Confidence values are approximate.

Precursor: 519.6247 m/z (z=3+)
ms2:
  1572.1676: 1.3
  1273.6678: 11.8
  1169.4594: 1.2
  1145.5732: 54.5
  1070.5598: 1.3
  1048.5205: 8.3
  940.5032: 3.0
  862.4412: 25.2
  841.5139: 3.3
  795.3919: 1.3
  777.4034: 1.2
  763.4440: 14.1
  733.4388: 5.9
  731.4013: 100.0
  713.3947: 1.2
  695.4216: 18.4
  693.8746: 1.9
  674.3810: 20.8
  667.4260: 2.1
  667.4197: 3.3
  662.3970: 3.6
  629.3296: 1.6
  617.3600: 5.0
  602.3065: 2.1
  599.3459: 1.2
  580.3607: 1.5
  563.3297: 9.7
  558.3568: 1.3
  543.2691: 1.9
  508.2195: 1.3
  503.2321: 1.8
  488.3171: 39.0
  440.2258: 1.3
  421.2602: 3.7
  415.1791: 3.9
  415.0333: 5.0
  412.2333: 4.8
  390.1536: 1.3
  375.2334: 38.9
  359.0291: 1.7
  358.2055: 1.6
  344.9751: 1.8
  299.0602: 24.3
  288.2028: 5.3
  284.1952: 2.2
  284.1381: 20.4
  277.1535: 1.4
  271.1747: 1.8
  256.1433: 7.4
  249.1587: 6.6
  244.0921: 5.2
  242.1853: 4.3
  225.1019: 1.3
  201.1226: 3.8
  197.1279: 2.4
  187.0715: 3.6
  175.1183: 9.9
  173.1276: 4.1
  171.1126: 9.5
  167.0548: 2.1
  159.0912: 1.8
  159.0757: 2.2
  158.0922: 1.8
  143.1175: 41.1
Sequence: GIIKPWMGGEISLR - 99%
PTMs: none | Molecular formula: C71H117N19O18S | Error: -1.4 ppm | Matched intensity: 81% | Backbone bonds with an ion: 12 of 13 | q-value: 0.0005 | From protein: Bifunctional ligase/repressor BirA (birA, P06709) | Protein positions: 304-317 | Precursor neutral mass: 1555.852 Da
Assignments: y1+ (175.1183), y2+ (288.2028), y3+ (375.2334), y4+ (488.3171), y5+ (617.3600), y6+ (674.3810), y7+ (731.4013), y8+ (862.4412), y9+ (1048.5205), y10+ (1145.5732), y11+ (1273.6678), y12++ (693.8746), b2+ (171.1126), b3+ (284.1952), b6+ (695.4216), b9+ (940.5032), y1-NH3+ (158.0922), y2-NH3+ (271.1747), y3-NH3+ (358.2055), y5-H2O+ (599.3459), y7-H2O+ (713.3947), a2+ (143.1175), a6+ (667.4260), int(GE-CO) (159.0757), int(IS-CO) (173.1276), int(GE) (187.0715), int(IS) (201.1226), int(IK) (242.1853), int(GGE) (244.0921), int(PW-CO) (256.1433), int(PW) (284.1381), int(KPW) (412.2333), int(PWM) (415.1791), int(KPWM) (543.2691), Imm-W (159.0912)

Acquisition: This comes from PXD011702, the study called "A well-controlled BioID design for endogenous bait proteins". The sample is from Homo sapiens. Cleavage enzyme: trypsin. Measured on Q Exactive. Charge deconvolution was applied to those fragments whose charge was readable.